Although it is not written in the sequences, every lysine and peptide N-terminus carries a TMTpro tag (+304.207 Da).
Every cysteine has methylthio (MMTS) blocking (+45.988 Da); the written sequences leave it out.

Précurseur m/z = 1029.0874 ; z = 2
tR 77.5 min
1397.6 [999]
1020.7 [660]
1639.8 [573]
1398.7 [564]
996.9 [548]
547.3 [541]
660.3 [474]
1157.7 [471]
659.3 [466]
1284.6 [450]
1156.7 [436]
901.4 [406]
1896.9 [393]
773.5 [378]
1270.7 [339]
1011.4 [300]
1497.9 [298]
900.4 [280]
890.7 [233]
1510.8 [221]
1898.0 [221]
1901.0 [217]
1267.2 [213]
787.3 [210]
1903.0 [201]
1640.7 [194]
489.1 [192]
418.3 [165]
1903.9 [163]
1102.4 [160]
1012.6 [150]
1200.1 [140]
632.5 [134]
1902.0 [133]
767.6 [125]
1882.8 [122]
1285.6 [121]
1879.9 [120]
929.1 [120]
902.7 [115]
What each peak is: 489.1: y4; 659.3: y6; 787.3: y7; 900.4: y8; 1156.7: y10; 1284.6: y11; 1397.6: y12; 1510.8: y13; 1639.8: y14; 418.3: b1; 547.3: b2; 660.3: b3; 773.5: b4; 901.4: b5; 1157.7: b7; 1270.7: b8; 1497.9: b10; 1012.6: b6-NH3; 632.5: a3; 1285.6: y11 13C; 1640.7: y14 13C
Match: LEILQQQLQVANEAR (prob. 0.99)
Modifications: only the fixed ones
Cleavages seen: 10 of 14
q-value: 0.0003
Species: Homo sapiens

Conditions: Sample species: Homo sapiens. The sample: strain: neuroblastoma cell line expressing inducible ALK-BirA*; material: cells; extract: streptavidin pull-down of biotinylated proteins. Enzyme used for proteolysis: trypsin. MS2 spectra: CID, acquired on Orbitrap Fusion Lumos. Fragment tolerance: 0.5 m/z.